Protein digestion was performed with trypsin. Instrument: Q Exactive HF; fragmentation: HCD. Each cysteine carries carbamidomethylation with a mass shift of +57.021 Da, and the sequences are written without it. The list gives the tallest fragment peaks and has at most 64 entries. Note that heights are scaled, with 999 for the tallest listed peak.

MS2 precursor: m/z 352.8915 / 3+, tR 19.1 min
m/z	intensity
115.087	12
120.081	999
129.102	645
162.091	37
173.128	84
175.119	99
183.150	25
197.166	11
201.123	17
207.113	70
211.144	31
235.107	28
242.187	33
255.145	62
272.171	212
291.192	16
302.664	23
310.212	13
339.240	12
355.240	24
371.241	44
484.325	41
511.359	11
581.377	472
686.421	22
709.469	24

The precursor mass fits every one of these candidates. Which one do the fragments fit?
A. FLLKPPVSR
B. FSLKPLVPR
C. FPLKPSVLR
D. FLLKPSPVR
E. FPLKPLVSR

Answer B: FSLKPLVPR. Compare the matched b and y ions: 1 for A, 10 for B, 1 for C, 3 for D and 1 for E.

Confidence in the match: 0.99
What each peak is: [(120.081, "imm. F"), (581.377, "y5"), (272.171, "y2"), (175.119, "y1"), (173.128, "SL-CO internal"), (207.113, "a2"), (255.145, "y2-NH3"), (371.241, "y3"), (484.325, "y4"), (242.187, "LK internal"), (211.144, "PL internal"), (235.107, "b2"), (183.150, "PL-CO internal"), (709.469, "y6"), (355.240, "y6^2+"), (686.421, "b6"), (201.123, "SL internal"), (291.192, "y5^2+"), (310.212, "PLV internal"), (339.240, "LKP internal")]